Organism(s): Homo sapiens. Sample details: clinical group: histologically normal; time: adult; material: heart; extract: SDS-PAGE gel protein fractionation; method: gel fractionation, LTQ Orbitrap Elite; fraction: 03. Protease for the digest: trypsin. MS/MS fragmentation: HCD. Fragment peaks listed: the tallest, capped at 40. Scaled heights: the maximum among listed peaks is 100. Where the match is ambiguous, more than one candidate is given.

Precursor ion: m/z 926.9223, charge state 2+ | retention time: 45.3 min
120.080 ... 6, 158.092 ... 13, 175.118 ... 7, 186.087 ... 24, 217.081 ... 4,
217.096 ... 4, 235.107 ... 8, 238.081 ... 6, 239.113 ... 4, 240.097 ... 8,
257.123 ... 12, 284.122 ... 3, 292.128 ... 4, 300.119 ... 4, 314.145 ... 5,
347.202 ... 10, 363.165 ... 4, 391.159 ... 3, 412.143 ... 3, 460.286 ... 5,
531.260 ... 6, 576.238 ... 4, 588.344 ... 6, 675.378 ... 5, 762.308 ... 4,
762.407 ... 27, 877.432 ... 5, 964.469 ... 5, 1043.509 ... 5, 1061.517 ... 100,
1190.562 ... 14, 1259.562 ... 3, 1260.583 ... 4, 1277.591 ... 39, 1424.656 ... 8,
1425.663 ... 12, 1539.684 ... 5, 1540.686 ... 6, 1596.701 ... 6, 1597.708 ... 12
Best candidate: NAAGN[+0.9840]FSEPSDSSGAITAR, very strong, 99%
Modifications: deamidation on N5 | Organism: Homo sapiens | Neutral mass: 1851.830 Da | Stretches of unproven order: N1-A2, G14-A15, T17-A18
Peaks accounted for: 1061.517 y11, 1277.591 y13, 762.407 y8, 186.087 b2, 1190.562 y12, 158.092 a2, 1597.708 y16 isotope, 257.123 b3, 1425.663 y14 isotope, 347.202 y3, 1424.656 y14, 240.097 b3-NH3, 235.107 internal-FS, 175.118 y1, 1596.701 y16, 120.080 imm. F, 531.260 y11++, 1540.686 y15 isotope, 588.344 y6, 675.378 y7, 1539.684 y15, 877.432 y9, 314.145 b4, 964.469 y10, 1043.509 y11-H2O, 460.286 y4, 217.096 internal-FS-H2O, 576.238 b6, 239.113 b3-H2O, 217.081 internal-SE, 300.119 internal-PSD, 391.159 internal-AGN[+0.9840]F, 412.143 b5-NH3